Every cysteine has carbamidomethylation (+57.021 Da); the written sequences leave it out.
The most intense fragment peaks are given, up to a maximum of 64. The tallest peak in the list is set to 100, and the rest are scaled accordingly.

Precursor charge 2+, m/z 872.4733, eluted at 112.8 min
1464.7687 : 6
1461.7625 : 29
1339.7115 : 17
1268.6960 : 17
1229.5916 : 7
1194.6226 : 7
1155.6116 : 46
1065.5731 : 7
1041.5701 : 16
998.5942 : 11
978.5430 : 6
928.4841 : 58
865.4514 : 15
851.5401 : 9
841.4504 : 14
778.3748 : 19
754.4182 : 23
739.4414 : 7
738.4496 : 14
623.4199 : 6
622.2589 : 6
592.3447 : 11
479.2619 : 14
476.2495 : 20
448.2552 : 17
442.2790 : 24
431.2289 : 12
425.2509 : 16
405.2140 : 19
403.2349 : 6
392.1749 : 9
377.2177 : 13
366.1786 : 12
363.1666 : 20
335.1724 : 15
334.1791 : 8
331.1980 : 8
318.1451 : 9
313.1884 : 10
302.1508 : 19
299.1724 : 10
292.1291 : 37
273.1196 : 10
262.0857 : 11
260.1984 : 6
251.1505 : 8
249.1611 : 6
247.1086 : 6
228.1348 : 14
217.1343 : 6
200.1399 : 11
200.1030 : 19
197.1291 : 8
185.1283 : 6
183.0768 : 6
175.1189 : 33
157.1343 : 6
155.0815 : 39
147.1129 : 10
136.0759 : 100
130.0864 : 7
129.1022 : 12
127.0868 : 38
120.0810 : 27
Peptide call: AGYIAINISSPNTPGLR, probability 0.99
Mods: none
Monoisotopic mass: 1742.9315 Da
Share of listed intensity explained: 56%
Bond coverage: 10 of 16
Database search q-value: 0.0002
Observed mass: 1742.932 Da
Residues the ladder does not order: A1-Y3, P11-T13, P14-L16
Interpreted peaks: {"136.0759": "immonium Y", "928.4841": "y(9)", "1155.6116": "y(11)", "155.0815": "internal-PG", "127.0868": "internal-PG-CO", "292.1291": "b(3)", "175.1189": "y(1)", "442.2790": "y(4)", "754.4182": "y(7)", "476.2495": "b(5)", "405.2140": "b(4)", "1268.6960": "y(12)", "448.2552": "a(5)", "1041.5701": "y(10)", "425.2509": "y(4)-NH3", "228.1348": "internal-IN", "841.4504": "y(8)", "377.2177": "a(4)", "200.1399": "internal-IN-CO", "299.1724": "internal-AIN", "157.1343": "internal-IA-CO", "185.1283": "internal-IA"}

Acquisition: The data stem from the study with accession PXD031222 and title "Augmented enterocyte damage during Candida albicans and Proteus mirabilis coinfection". Species listed for the study: Candida albicans and Proteus mirabilis HI4320. Proteolysis: trypsin. The instrument was Q Exactive HF.